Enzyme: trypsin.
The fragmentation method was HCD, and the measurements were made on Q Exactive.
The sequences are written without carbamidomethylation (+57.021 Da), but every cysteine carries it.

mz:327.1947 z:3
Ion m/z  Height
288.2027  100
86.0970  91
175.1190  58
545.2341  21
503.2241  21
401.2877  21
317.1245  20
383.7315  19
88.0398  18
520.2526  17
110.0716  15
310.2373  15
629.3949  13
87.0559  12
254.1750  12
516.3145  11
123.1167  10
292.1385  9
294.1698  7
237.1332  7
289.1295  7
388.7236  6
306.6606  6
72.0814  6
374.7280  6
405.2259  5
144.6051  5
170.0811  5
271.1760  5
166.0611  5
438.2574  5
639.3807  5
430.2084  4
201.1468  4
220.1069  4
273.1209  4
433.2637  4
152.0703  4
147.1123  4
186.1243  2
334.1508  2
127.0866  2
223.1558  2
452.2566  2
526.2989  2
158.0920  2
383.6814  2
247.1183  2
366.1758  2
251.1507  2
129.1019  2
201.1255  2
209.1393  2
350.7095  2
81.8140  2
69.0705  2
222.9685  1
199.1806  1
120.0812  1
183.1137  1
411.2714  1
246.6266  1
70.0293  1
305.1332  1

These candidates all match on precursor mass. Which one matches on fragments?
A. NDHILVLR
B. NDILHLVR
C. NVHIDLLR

(C)
Tally of matched b and y ions: 4 for A, 2 for B and 9 for C.

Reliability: high, 99%
What each peak is: 175.1190 is y(1), 288.2027 is y(2), 144.6051 is y(2)²⁺, 401.2877 is y(3), 201.1468 is y(3)²⁺, 516.3145 is y(4), 629.3949 is y(5), 383.7315 is y(6)²⁺, 433.2637 is y(7)²⁺, 158.0920 is y(1)-NH3, 271.1760 is y(2)-NH3, 374.7280 is y(6)-H2O²⁺, 334.1508 is b(3)-NH3, 87.0559 is a(1), 186.1243 is a(2), 209.1393 is VH-CO internal, 223.1558 is HI-CO internal, 237.1332 is VH internal, 251.1507 is HI internal, 366.1758 is HID internal, 72.0814 is immonium V, 86.0970 is immonium L/I, 88.0398 is immonium D, 110.0716 is immonium H